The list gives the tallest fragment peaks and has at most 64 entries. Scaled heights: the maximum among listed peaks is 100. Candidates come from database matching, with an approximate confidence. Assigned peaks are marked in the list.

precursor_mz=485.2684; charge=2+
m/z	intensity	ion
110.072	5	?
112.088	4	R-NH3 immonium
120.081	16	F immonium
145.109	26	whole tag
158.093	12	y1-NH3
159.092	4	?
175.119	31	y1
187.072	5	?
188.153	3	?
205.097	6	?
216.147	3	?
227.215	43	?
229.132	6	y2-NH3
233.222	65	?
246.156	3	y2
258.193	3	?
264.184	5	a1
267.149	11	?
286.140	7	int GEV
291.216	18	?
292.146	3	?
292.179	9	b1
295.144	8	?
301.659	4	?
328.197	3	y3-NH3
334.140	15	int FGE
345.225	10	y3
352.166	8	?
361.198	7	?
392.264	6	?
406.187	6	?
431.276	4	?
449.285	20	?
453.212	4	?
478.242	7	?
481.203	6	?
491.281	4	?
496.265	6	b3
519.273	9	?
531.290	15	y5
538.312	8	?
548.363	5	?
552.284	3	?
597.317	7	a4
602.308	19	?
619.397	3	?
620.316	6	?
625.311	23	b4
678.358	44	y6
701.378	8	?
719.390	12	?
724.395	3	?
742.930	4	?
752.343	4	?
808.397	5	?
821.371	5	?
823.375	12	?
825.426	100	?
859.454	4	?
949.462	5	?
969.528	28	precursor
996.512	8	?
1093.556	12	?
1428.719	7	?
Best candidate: [iTRAQ4plex]-FFGEVAR (firm, 99%)
Modifications: an iTRAQ 4-plex tag on the N-terminus
Formula: C43[13C]3H68N11[15N]O11
Calculated monoisotopic mass: 968.5202 Da
Error: +2.2 ppm
Matched intensity: 35%
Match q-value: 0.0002
From protein: Peptidyl-tRNA hydrolase (pth, Q5F9L4)
Location: 47-53
Neutral mass: 968.522 Da
Stretches of unproven order: none

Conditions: Sample source (organism): Neisseria gonorrhoeae. Sample details: material: cells; medium: GC agar; time: 20 h growth; extract: whole-cell lysate, tryptic peptides; itraq channels: reference strain ATCC 49226 (114) and three cephalosporin-resistant clinical isolates (115, 116, 117). Proteins were proteolysed with trypsin. Mass spectrometer: Q Exactive.